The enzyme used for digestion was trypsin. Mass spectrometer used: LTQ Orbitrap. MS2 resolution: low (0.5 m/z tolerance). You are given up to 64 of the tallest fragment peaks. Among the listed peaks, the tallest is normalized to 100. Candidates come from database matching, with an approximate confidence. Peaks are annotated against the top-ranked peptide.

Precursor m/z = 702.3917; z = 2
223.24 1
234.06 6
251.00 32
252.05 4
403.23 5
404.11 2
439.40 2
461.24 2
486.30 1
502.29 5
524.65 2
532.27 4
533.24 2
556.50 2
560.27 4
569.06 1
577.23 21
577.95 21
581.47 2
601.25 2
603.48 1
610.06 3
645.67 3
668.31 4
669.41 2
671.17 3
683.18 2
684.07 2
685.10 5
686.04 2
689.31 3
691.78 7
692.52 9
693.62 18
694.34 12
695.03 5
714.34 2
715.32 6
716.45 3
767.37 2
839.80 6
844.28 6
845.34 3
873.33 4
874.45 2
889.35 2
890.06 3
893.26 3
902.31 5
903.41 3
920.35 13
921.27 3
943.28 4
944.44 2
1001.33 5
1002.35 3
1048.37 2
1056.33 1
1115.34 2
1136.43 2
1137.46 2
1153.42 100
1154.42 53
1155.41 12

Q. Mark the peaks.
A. 403.23 [y(3)], 502.29 [y(4)], 601.25 [y(5)], 715.32 [y(6)], 844.28 [y(7)], 943.28 [y(8)], 1153.42 [y(10)], 577.23 [y(10)++], 645.67 [y(11)++], 251.00 [b(2)], 560.27 [b(5)], 689.31 [b(6)], 902.31 [b(8)], 1001.33 [b(9)], 1136.43 [y(10)-NH3], 671.17 [b(6)-H2O], 532.27 [a(5)], 694.34 [p-NH3++], 716.45 [y(6) 13C], 845.34 [y(7) 13C], 903.41 [b(8) 13C], 944.44 [y(8) 13C], 1002.35 [b(9) 13C], 1154.42 [y(10) 13C]

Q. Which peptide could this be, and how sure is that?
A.
  LHPLVENVVNNR, 99%